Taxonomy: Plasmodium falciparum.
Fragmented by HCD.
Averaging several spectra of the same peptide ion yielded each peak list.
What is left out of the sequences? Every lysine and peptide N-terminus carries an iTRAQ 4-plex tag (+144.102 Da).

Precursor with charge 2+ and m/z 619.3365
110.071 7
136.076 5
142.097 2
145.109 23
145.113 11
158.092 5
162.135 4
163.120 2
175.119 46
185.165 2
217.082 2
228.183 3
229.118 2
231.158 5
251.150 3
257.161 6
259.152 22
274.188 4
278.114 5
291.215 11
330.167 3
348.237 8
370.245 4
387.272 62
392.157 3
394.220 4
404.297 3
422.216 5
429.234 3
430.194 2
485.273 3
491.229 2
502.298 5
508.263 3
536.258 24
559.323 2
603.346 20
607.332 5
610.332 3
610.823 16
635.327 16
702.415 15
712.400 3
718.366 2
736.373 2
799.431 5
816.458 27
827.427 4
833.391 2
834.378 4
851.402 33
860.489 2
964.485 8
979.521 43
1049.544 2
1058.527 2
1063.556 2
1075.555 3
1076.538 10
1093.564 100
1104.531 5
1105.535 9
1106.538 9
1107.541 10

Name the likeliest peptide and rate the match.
{"NYNVTDLVR": "confident"}

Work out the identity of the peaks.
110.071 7 unknown
136.076 5 immonium Y
142.097 2 unknown
145.109 23 tag ion
145.113 11 unknown
158.092 5 y1-NH3
162.135 4 unknown
163.120 2 unknown
175.119 46 y1
185.165 2 unknown
217.082 2 internal TD
228.183 3 unknown
229.118 2 internal DL
231.158 5 a1
251.150 3 unknown
257.161 6 y2-NH3
259.152 22 b1
274.188 4 y2
278.114 5 internal YN
291.215 11 unknown
330.167 3 internal TDL
348.237 8 unknown
370.245 4 y3-NH3
387.272 62 y3
392.157 3 unknown
394.220 4 a2
404.297 3 unknown
422.216 5 b2
429.234 3 internal VTDL
430.194 2 internal NVTD
485.273 3 y4-NH3
491.229 2 unknown
502.298 5 y4
508.263 3 a3
536.258 24 b3
559.323 2 unknown
603.346 20 y5
607.332 5 a4
610.332 3 p-H2O²⁺
610.823 16 p-NH3²⁺
635.327 16 b4
702.415 15 y6
712.400 3 unknown
718.366 2 b5-H2O
736.373 2 b5
799.431 5 y7-NH3
816.458 27 y7
827.427 4 unknown
833.391 2 b6-H2O
834.378 4 b6-NH3
851.402 33 b6
860.489 2 unknown
964.485 8 b7
979.521 43 y8
1049.544 2 unknown
1058.527 2 unknown
1063.556 2 b8
1075.555 3 unknown
1076.538 10 unknown
1093.564 100 unknown
1104.531 5 unknown
1105.535 9 unknown
1106.538 9 unknown
1107.541 10 unknown

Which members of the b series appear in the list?
b1, b2, b3, b4, b5, b6, b7 and b8.

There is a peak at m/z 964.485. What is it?
mz=964.485; ion=b7; description=the first 7 residues (NYNVTDL), charge 1+

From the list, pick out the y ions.
y1, y2, y3, y4, y5, y6, y7 and y8.